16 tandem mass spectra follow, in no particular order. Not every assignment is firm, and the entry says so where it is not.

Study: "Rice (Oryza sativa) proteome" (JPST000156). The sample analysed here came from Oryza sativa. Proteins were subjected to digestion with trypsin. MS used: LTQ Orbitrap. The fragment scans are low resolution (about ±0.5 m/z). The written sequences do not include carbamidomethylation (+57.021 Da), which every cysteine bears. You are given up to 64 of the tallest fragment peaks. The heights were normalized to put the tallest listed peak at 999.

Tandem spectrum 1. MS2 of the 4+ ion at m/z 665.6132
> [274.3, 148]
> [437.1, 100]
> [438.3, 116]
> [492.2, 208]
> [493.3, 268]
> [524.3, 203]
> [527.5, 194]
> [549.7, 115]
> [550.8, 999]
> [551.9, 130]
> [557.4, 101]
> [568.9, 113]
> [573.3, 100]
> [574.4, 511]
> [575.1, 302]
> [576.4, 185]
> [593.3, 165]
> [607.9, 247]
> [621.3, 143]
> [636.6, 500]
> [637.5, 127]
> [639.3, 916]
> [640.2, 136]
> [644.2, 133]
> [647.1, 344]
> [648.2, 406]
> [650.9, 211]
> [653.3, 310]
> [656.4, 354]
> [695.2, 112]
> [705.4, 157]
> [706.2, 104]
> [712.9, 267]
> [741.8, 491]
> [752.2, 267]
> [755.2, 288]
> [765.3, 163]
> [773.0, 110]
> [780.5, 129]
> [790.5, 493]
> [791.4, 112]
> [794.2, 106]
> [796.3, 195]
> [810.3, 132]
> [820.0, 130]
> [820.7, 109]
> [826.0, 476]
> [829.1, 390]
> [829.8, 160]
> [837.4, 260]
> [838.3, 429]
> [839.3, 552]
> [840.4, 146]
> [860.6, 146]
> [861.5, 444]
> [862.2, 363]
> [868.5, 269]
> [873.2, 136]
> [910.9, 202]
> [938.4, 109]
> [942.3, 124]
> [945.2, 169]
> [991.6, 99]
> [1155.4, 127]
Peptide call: GHALGVVSLAAHPAGAVAAAVSLDSYVR (secure, 99%)
Formula: C118H191N35O35; Error: -0.2 ppm; Share of listed intensity explained: 44%; Stretches of unproven order: G1-S8, L9-H12, P13-A16, V17-A18, Y26-V27
Annotation: {"437.1": "y3", "524.3": "y4", "639.3": "y5", "752.2": "y6", "839.3": "y7", "938.4": "y8", "647.1": "y20+++", "557.4": "b12++", "705.4": "b16++", "790.5": "b18++", "527.5": "b18+++", "826.0": "b19++", "861.5": "b20++", "910.9": "b21++", "636.6": "b22+++", "712.9": "b24+++", "741.8": "b25+++", "829.1": "b27+++", "621.3": "y5-H2O", "755.2": "b17++ or y24-H2O+++", "640.2": "y5 iso1", "840.4": "y7 iso1"}

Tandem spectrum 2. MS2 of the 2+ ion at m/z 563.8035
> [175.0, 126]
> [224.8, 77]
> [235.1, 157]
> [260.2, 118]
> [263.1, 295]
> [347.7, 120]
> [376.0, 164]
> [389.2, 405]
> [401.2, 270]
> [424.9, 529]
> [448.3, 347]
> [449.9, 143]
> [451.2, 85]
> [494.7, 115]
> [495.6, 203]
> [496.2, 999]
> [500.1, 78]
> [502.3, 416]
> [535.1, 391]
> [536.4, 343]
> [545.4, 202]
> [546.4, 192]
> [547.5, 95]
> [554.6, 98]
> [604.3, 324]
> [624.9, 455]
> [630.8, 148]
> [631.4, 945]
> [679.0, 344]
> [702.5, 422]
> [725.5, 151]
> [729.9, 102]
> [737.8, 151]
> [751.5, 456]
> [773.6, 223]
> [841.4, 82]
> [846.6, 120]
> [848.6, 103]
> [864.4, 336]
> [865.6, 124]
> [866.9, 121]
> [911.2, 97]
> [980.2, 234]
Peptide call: (-17.03)-QLEAAELELK (secure, 99%)
Formula: C50H83N11O18; Error: +0.6 ppm; Share of listed intensity explained: 34%; Stretches of unproven order: Q1-E3, L9-K10
Annotation: {"260.2": "y2", "389.2": "y3", "502.3": "y4", "631.4": "y5", "702.5": "y6", "773.6": "y7", "496.2": "b5", "500.1": "y9-NH3++", "554.6": "precursor-H2O++"}

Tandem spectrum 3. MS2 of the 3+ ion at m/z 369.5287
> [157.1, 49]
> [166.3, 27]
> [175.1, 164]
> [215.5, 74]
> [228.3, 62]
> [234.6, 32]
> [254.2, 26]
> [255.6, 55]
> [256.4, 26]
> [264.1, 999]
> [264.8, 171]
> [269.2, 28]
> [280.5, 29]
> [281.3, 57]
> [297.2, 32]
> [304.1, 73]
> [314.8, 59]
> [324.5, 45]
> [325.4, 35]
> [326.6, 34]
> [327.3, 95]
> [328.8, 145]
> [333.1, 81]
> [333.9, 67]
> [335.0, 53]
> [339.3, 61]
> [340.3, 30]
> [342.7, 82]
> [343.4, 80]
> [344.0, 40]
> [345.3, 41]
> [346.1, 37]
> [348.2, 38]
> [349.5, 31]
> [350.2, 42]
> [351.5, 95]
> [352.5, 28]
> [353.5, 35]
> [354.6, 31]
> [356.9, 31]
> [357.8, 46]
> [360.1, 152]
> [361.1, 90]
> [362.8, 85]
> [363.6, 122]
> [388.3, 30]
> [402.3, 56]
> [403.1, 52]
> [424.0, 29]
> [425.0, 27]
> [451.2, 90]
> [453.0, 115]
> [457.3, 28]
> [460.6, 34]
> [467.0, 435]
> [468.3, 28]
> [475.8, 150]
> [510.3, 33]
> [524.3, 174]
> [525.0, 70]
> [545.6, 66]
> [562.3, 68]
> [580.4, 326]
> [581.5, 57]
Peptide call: RRVDEFER (secure, 98%)
Formula: C46H75N17O15; Error: +1.3 ppm; Share of listed intensity explained: 46%; Stretches of unproven order: R2-D4
Annotation: {"175.1": "y1", "304.1": "y2", "451.2": "y3", "580.4": "y4", "475.8": "y7++", "264.1": "b4++", "328.8": "b5++", "467.0": "b7++", "363.6": "precursor-H2O+++", "581.5": "y4 iso1"}

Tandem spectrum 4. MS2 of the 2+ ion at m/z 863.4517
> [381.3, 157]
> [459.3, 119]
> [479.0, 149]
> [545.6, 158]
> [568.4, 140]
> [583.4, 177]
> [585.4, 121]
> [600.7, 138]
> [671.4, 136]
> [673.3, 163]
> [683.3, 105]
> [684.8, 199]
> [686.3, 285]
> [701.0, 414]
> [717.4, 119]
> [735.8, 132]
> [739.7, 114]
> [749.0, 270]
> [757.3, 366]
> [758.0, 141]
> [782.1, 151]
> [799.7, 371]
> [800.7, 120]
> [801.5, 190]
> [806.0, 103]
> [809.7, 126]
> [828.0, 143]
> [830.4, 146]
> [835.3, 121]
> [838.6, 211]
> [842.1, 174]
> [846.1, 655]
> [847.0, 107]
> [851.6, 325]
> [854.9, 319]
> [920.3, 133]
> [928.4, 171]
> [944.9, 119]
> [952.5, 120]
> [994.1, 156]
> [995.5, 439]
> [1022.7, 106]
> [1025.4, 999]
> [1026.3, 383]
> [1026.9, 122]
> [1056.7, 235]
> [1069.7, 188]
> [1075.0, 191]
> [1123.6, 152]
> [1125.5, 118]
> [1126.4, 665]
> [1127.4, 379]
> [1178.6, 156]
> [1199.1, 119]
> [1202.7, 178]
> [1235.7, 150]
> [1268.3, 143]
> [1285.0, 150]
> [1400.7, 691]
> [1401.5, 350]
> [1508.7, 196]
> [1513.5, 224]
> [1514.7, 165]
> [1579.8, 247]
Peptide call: VIINCTPELTGFYAK (secure, 99%)
Formula: C79H124N18O23S; Error: +4.7 ppm; Share of listed intensity explained: 47%; Stretches of unproven order: V1-I2, N4-C5, G11-F12
Annotation: {"381.3": "y3", "585.4": "y5", "686.3": "y6", "799.7": "y7", "928.4": "y8", "1025.4": "y9", "1126.4": "y10", "1400.7": "y12", "701.0": "y12++", "1513.5": "y13", "757.3": "y13++", "1508.7": "b13", "1579.8": "b14", "583.4": "b5-NH3", "683.3": "b6-H2O", "1123.6": "b10-H2O", "673.3": "a6", "800.7": "y7 iso1", "1026.3": "y9 iso1", "1127.4": "y10 iso1", "1401.5": "y12 iso1"}

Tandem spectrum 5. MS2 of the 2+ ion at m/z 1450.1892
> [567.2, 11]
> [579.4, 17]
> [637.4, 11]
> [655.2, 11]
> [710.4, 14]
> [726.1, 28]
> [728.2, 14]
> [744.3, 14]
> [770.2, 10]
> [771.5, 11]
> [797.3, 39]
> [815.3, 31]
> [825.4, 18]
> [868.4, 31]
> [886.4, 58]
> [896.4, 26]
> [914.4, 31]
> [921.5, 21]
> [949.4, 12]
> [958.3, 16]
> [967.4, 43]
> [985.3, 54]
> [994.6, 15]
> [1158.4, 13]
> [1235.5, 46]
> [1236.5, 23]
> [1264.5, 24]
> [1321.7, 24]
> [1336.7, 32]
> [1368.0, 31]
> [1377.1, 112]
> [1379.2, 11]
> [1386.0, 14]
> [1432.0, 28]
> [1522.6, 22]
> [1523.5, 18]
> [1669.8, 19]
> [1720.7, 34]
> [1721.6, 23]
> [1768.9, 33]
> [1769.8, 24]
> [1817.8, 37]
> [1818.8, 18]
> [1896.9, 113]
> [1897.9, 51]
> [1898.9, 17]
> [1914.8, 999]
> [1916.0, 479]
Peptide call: AADDAASAAAAVPPPSGEDLKNWDADFVK (probable, 90%)
Formula: C127H191N33O45; Error: -1.1 ppm; Share of listed intensity explained: 80%; Stretches of unproven order: A1-D3, A5-A10, P15-D19, L20-V28
Annotation: {"1235.5": "y10", "1720.7": "y15", "1817.8": "y16", "1914.8": "y17", "1264.5": "y25++", "1321.7": "y26++", "815.3": "b10", "886.4": "b11", "985.3": "b12", "1377.1": "b28++", "1896.9": "y17-H2O", "655.2": "b8-H2O", "726.1": "b9-H2O", "797.3": "b10-H2O", "868.4": "b11-H2O", "967.4": "b12-H2O", "1236.5": "y10 iso1", "1721.6": "y15 iso1", "1818.8": "y16 iso1", "1916.0": "y17 iso1"}

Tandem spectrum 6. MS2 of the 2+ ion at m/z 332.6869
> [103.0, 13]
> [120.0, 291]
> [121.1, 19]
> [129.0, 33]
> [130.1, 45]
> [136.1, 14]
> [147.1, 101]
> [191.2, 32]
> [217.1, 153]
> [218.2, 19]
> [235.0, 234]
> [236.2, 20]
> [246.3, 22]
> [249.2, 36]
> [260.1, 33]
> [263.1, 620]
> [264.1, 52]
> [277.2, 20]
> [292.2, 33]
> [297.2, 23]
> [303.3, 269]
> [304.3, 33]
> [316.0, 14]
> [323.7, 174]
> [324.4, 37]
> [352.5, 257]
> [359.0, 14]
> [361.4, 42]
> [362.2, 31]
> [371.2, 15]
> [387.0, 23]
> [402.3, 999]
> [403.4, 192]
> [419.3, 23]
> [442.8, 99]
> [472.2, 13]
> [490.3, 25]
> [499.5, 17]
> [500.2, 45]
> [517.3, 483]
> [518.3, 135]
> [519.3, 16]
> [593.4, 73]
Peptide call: none found

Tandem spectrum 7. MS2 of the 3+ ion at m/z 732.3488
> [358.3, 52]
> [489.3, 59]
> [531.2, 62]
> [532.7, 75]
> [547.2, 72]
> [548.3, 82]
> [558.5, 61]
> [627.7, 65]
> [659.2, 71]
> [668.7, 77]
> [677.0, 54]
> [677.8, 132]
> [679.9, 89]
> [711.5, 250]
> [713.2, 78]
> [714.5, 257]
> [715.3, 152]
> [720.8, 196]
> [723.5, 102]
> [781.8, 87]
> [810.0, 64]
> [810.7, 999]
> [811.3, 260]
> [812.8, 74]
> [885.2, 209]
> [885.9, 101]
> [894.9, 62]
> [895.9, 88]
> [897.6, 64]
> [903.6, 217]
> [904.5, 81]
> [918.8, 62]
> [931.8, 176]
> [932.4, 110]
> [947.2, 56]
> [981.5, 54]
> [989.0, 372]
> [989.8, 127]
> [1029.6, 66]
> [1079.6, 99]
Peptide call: FANGWGGFGDALTLENHFNK (probable, 90%)
Formula: C101H139N27O29; Error: +0.6 ppm; Share of listed intensity explained: 39%; Stretches of unproven order: F1-A2, G7-F8, G9-E15, N16-K20
Annotation: {"659.2": "y5", "679.9": "y12++", "781.8": "y14++", "810.7": "y15++", "903.6": "y16++", "931.8": "y17++", "989.0": "y18++", "548.3": "a5"}

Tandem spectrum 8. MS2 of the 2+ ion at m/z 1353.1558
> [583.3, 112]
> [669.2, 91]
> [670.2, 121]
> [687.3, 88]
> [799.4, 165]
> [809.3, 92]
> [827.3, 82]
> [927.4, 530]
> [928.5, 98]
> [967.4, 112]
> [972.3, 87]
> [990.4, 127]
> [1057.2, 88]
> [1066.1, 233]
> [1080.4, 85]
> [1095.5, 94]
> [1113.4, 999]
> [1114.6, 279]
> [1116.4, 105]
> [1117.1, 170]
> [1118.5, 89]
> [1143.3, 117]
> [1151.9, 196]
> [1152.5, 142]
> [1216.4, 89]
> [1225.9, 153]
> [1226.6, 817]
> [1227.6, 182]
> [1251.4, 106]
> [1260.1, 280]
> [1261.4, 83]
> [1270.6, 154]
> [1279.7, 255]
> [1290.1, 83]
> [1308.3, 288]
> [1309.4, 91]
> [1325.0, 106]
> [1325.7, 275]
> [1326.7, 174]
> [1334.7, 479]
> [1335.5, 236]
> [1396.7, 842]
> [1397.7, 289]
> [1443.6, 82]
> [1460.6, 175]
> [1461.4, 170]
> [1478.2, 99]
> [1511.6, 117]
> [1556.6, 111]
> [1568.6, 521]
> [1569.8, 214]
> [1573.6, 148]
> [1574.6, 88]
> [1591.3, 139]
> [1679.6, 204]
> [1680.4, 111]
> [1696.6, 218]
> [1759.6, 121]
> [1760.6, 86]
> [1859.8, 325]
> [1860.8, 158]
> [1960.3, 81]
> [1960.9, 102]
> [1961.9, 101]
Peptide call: no confident match

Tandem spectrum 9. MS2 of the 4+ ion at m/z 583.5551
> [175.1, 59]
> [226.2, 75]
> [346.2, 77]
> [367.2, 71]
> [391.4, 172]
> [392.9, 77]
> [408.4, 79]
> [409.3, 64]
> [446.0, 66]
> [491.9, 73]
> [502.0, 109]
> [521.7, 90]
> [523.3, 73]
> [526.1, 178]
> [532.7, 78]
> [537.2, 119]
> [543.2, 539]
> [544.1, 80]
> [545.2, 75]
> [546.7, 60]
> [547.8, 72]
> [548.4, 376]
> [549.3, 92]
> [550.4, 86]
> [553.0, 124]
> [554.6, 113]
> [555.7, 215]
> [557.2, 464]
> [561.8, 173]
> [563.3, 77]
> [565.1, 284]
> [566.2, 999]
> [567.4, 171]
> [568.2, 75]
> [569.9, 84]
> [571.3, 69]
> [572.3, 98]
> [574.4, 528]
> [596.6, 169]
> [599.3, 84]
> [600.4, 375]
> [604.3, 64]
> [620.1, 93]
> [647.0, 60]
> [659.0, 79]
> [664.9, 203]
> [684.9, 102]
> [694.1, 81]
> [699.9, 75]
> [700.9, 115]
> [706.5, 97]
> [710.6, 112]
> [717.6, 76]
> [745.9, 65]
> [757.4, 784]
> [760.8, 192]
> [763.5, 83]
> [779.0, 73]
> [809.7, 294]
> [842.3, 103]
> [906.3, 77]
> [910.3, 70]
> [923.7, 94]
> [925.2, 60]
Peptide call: no confident match

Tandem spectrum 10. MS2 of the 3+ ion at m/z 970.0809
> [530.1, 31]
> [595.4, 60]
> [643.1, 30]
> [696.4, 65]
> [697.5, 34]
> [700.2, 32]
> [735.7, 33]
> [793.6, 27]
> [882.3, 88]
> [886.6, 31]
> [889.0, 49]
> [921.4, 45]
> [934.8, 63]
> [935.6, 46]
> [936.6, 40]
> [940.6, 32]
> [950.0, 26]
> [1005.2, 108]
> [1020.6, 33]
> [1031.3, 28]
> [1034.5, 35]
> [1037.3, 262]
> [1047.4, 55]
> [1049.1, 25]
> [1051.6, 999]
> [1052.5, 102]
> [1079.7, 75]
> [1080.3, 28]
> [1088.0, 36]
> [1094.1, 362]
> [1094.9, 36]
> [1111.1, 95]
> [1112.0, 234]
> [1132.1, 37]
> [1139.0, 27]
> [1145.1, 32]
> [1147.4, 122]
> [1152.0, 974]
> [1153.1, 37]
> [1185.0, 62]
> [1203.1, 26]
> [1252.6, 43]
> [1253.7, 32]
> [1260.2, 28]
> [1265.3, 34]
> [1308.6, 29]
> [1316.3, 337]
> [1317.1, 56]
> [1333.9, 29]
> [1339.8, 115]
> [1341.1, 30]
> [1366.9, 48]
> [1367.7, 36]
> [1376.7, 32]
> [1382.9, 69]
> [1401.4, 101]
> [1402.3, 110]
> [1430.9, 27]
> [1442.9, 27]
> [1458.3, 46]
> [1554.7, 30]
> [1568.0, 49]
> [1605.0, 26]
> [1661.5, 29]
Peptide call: not identified

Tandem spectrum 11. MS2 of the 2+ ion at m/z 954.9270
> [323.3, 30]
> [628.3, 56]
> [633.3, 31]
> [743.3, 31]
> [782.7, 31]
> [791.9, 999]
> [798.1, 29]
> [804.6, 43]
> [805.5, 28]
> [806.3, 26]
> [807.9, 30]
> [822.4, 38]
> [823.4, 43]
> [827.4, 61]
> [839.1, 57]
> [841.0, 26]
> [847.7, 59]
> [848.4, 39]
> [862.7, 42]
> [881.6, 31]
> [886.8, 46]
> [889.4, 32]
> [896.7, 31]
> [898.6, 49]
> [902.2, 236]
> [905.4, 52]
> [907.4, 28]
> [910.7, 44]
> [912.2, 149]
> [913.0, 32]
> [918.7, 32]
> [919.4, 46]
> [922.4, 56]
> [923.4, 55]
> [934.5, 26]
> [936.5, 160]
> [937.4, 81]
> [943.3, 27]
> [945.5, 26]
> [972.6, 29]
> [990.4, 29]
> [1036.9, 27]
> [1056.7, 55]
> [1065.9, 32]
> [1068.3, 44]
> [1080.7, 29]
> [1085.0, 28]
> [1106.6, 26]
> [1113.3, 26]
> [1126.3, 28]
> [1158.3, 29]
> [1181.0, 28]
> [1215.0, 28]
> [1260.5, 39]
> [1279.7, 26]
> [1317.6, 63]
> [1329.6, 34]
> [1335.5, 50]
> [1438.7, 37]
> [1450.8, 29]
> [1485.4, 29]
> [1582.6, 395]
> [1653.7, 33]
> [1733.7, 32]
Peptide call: no reliable match

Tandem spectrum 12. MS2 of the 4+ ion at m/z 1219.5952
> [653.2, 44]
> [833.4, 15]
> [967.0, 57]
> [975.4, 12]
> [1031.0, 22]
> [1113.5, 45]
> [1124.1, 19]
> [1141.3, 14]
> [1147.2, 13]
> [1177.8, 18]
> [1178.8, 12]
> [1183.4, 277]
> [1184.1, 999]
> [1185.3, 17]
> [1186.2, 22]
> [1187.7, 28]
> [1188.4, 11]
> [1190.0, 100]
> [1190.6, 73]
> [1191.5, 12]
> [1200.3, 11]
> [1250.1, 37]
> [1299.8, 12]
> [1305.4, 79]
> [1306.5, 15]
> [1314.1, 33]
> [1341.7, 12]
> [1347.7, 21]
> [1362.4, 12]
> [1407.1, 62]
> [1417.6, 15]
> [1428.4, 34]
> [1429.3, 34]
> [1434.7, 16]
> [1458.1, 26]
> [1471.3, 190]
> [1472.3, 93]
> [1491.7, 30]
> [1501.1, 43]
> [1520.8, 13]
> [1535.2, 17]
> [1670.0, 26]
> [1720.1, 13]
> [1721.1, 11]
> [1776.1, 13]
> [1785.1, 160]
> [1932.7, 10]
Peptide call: no peptide assigned

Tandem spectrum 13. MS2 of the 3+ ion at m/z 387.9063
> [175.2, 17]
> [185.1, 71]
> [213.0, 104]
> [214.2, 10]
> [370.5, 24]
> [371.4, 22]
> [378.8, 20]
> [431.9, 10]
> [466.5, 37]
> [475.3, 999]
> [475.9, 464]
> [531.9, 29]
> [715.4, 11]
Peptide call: VLPHLVDQIK (favoured, 75%); else something else (outside chance, 25%)
Annotation: {"715.4": "y6", "475.3": "y8++", "531.9": "y9++", "213.0": "b2", "466.5": "y8-H2O++", "378.8": "b7-H2O++", "185.1": "a2"}

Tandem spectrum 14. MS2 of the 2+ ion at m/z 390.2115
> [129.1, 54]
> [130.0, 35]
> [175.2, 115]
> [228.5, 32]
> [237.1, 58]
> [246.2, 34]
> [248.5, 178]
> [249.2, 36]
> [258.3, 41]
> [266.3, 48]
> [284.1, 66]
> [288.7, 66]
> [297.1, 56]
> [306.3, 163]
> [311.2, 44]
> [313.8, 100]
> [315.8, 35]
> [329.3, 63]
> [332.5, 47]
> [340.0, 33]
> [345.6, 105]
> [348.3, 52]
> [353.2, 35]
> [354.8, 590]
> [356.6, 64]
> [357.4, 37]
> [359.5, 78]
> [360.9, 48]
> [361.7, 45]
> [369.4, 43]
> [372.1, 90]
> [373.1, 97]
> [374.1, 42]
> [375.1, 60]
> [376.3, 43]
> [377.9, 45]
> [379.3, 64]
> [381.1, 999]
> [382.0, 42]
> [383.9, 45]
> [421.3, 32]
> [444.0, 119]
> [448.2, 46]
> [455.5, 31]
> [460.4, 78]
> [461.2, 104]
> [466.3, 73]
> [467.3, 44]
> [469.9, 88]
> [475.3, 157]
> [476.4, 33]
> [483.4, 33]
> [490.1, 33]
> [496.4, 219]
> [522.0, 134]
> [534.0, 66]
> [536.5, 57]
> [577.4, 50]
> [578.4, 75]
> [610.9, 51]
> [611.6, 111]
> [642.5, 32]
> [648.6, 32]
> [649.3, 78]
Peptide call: APDHLAR (favoured, 80%); else something else (outside chance, 20%)
Annotation: {"175.2": "y1", "246.2": "y2", "359.5": "y3", "496.4": "y4", "611.6": "y5", "306.3": "y5++", "354.8": "y6++", "421.3": "b4", "266.3": "b3-H2O", "381.1": "precursor-H2O++"}

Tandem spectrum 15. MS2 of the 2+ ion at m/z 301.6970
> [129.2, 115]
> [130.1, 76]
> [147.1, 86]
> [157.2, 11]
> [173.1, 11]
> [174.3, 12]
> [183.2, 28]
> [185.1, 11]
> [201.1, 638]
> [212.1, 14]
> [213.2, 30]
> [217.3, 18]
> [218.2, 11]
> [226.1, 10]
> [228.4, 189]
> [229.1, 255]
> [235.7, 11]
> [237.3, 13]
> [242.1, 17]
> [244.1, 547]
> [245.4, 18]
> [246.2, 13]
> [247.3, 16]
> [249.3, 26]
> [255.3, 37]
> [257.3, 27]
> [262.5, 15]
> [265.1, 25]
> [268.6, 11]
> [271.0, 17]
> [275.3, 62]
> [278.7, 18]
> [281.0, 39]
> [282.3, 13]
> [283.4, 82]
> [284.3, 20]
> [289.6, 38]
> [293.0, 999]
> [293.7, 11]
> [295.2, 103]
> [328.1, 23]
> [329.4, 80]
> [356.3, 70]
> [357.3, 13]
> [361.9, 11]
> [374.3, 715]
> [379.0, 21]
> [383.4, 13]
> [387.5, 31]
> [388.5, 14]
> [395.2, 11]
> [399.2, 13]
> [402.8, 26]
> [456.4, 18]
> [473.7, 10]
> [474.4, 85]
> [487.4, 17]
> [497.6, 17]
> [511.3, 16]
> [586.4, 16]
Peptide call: no peptide assigned

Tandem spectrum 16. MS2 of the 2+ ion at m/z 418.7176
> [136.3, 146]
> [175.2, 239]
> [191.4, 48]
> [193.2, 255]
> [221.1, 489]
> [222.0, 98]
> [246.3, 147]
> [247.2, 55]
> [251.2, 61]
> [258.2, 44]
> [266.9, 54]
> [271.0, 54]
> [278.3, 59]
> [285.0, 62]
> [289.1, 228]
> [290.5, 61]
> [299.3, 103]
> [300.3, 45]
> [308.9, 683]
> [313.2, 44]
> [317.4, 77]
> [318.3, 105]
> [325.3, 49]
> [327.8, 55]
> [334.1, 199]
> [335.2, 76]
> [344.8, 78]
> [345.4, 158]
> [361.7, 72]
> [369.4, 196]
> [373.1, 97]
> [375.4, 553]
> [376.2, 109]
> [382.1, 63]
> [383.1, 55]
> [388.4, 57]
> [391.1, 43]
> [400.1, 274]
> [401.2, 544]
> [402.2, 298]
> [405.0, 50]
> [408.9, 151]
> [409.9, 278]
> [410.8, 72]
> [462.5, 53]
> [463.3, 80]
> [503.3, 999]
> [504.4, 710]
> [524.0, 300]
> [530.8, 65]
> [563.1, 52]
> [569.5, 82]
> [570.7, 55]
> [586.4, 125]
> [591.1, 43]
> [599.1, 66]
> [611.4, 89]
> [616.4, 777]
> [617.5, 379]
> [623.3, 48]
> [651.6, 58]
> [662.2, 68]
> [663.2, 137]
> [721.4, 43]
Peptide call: GYLQEAR (favoured, 70%); else something else (outside chance, 30%)
Annotation: {"175.2": "y1", "246.3": "y2", "375.4": "y3", "503.3": "y4", "616.4": "y5", "308.9": "y5++", "221.1": "b2", "334.1": "b3", "462.5": "b4", "193.2": "a2", "409.9": "precursor-H2O++", "136.3": "Imm-Y", "376.2": "y3 iso1", "617.5": "y5 iso1"}